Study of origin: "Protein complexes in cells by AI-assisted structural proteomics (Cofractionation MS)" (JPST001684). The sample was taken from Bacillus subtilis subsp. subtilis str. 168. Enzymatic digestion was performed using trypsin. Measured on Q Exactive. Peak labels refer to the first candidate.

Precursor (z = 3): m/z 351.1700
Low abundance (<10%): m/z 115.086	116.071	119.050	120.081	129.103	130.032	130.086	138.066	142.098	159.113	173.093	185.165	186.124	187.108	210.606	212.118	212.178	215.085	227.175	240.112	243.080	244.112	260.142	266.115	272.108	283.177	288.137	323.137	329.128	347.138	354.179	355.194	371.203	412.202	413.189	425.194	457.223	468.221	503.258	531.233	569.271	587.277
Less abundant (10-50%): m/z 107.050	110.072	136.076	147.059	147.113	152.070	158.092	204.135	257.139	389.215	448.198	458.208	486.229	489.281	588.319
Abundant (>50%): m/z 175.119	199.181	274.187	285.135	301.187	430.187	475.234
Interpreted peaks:
- y1, 175.119
- y2, 274.187
- y3, 389.215
- y4, 503.258
- b2, 285.135
- b3, 448.198
- y1-NH3, 158.092
- y3-H2O, 371.203
- y4-NH3, 486.229
- y5-NH3, 587.277
- b3-H2O, 430.187
- b4-H2O, 531.233
- a2, 257.139
- immonium H, 110.072
- immonium F, 120.081
- immonium Y, 136.076
Suggested sequence: HFYTNDVR (prob. 0.99)
Molecular formula: C47H66N14O14; Calculated mass: 1050.4883 Da; Precursor mass error: -0.1 ppm; Explained intensity: 48%; Bonds covered: 6 of 7; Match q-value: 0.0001; Species: Bacillus subtilis; Neutral mass: 1050.488 Da; Order taken from the database: H1-F2